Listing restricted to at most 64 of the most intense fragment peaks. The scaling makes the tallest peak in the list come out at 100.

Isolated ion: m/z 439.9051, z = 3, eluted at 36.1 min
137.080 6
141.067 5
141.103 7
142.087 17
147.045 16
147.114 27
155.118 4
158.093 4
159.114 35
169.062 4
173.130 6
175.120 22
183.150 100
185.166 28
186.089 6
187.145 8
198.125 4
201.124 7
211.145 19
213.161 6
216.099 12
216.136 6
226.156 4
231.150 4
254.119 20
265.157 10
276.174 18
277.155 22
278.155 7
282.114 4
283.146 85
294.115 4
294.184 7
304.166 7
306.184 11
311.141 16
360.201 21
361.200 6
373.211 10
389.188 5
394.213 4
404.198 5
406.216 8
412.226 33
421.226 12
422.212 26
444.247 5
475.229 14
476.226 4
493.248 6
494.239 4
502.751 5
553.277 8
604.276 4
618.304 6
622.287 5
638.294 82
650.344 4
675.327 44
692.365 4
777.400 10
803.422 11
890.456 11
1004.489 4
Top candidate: IVTNSKGGAWER (confidence 99%)
Molecular formula: C57H92N18O18
Theoretical neutral mass: 1316.6837 Da
Mass error: +7.4 ppm
Explained intensity: 17%
Observed mass: 1316.693 Da
Order taken from the database: I1-V2, G8-W10
Ion assignments: 158.093 = y1-NH3; 175.120 = y1; 185.166 = a2; 213.161 = b2; 304.166 = y2; 494.239 = y9-NH3^2+; 502.751 = y9^2+; 553.277 = y10^2+; 618.304 = y5; 675.327 = y6; 803.422 = y7; 890.456 = y8

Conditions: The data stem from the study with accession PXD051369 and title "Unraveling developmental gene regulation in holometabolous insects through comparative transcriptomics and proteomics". Origin (species): Bombyx mori. Sample details: material: whole animal; time: egg, freshly laid (white); stage: egg. The proteins were cleaved with trypsin. Instrument and fragmentation method: Orbitrap Exploris 480, HCD.